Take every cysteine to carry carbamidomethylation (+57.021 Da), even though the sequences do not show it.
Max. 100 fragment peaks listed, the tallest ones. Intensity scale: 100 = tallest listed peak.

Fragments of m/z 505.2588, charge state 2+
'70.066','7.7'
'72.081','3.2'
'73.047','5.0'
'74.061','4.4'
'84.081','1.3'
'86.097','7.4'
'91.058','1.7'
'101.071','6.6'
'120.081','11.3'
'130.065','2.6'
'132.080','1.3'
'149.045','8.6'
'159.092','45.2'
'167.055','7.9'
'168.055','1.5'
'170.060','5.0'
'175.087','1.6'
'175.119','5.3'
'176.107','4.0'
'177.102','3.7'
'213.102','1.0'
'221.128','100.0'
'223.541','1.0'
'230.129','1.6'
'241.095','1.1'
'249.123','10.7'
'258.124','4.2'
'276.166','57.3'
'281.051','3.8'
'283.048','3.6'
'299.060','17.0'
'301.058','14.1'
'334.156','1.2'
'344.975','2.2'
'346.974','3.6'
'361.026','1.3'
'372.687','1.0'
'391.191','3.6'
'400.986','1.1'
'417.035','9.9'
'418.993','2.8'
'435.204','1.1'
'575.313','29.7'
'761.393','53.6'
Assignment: TFWALDTR
How sure: 99%
Also possible: n/a
PTMs: none; Theoretical neutral mass: 1008.5029 Da; Explained intensity: 73%; Bond coverage: 5 of 7; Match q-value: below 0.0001; Measured neutral mass: 1008.503 Da
Explained peaks: [(221.128, "a2+"), (276.166, "y2+"), (761.393, "y6+"), (159.092, "W immonium"), (575.313, "y5+"), (120.081, "F immonium"), (249.123, "b2+"), (86.097, "L/I immonium"), (175.119, "y1+"), (74.061, "a1+"), (258.124, "internal WA"), (391.191, "y3+"), (230.129, "internal WA-CO"), (334.156, "internal FW"), (435.204, "b3+"), (372.687, "y6-NH3++")]

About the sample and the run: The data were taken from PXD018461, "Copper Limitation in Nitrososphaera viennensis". The biological material was derived from Nitrososphaera viennensis EN76. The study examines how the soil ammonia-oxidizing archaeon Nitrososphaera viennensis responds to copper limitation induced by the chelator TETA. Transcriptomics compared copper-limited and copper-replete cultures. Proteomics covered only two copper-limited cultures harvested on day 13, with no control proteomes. Conditions of this sample: strain: EN76; material: cells; treatment: copper limitation (TETA chelator); time: 13 days; extract: TRIzol protein extract. The peptides come from proteins digested with trypsin. The data come from Q Exactive Plus. Fragment m/z values are singly charged equivalents where a charge could be assigned, and as recorded otherwise.